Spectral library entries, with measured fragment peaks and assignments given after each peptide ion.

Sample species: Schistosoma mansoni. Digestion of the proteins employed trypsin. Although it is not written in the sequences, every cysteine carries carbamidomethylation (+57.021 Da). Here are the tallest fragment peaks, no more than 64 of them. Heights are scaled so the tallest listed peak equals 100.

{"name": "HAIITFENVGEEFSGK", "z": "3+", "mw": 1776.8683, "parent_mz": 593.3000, "mz": [129.1026,753.3413,311.1717,355.0697,746.4233,228.1346,285.0097,233.1649,518.3083,136.0759,677.3290,549.2670,291.1663,201.1236,209.1036,841.4199,173.1289,322.1877,200.1395,147.1130,175.1192,438.2344,647.3562,758.3005,548.2875,1572.5502,987.5643,812.4289,299.0625,435.2721,916.5281,873.3936,477.1825,226.1185,410.2410,694.3532,329.1821,536.3192,485.2830,130.0862,371.2406,201.0876,310.1769,683.3884,737.3957,710.3298,1275.5969,209.0923,1128.5291,595.3028,317.1768,173.0924,1057.4962,240.0981,153.1024,676.3429,183.1131,183.1495,254.1139,276.1346,420.2241,926.4746,390.2146,249.1239], "intensity": [100,74,71,67,58,41,36,34,33,31,30,30,29,29,28,27,26,25,24,24,23,22,21,21,20,19,18,18,17,17,17,17,16,16,15,15,15,14,14,14,13,12,12,11,11,11,11,11,11,10,10,10,10,10,10,9,9,9,9,9,9,9,9,9], "ion": ["y1-18","y7","","","","","","","b5-18","","","y5-18","y3","","b2","","","b3","","y1","","y4","","","","","","b7","","b4","","","","","","","","b5","","y1-17","","","","b6","","","","","","","","","","","","","","","","","y4-18","b8","",""]}
Conf.: 0.99

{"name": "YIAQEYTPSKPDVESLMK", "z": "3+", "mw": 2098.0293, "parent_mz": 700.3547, "mz": [249.1598,1230.6392,918.4608,277.1545,200.1032,313.1867,930.4980,175.1193,258.1088,1158.5645,1331.6821,147.1106,329.1466,1043.5801,214.1545,859.4630,278.1536,199.5450,478.2698,265.1184,900.4554,706.3813,242.1502,916.4567,329.1276,1084.5321,1140.4827,1229.6050,1141.5022,953.4873,183.0771,357.1219,1735.3400,730.3821,1046.5522,1454.6272,1476.7134,753.3799,185.0919,840.4140,792.3977,607.3110,1212.6086,187.1075,1000.4177,216.1344,195.0872,891.4665,1134.5906,731.4136,615.3592,718.3497,641.3107,935.4828,348.1909,376.1498,275.1017,655.5255,329.1821,625.2919,247.1075,646.8169,646.6928,293.1136], "intensity": [100,81,57,27,22,20,18,17,16,15,14,13,13,13,10,10,9,8,8,7,7,6,6,6,5,5,5,5,5,5,5,4,4,4,4,4,4,3,3,3,3,3,3,3,3,3,3,3,3,3,2,2,2,2,2,2,2,2,2,2,2,2,2,2], "ion": ["a2","y11","y8","b2","AQ internal","IAQ internal","","","QE internal","","y12","y1","AQE internal","","","","y2","","y4","YT internal","y8-18","y6","","","","","","","","","","","","","y9","","","","PS internal","","","y5","","","","SK internal","","","","","","","PDVESL internal","","b3","","EY-18 internal","","","","YT-18 internal","","","EY internal"]}
Conf.: 0.90